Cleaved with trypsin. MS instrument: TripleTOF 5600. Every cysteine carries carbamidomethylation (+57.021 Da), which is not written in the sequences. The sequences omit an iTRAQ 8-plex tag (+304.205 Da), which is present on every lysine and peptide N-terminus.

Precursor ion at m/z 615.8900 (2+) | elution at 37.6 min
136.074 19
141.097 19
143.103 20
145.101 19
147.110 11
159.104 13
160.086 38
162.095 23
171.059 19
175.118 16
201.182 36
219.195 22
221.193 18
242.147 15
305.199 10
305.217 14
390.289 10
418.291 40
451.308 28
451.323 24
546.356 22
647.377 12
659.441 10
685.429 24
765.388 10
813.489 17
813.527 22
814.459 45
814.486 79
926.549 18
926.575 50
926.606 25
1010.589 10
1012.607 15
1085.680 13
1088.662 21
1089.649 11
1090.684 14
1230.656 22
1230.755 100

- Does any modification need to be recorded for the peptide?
  No reportable modification.

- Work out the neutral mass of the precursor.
  Using (m/z − 1.00728) × 2, the mass is 1229.765 Da.

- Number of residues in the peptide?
  Its length is 8 residues.

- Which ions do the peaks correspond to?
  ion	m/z
y1	175.118
y6	685.429
y7	813.489
b1	418.291
b2	546.356
b3	659.441
b6-NH3	926.549

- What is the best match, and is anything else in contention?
  1) LQLVQGIR (high, 98%)

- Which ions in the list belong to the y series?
  y1, y6 and y7.

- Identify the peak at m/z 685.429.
  At m/z 685.429: y6, corresponding to the last 6 residues (LVQGIR), charge 1+.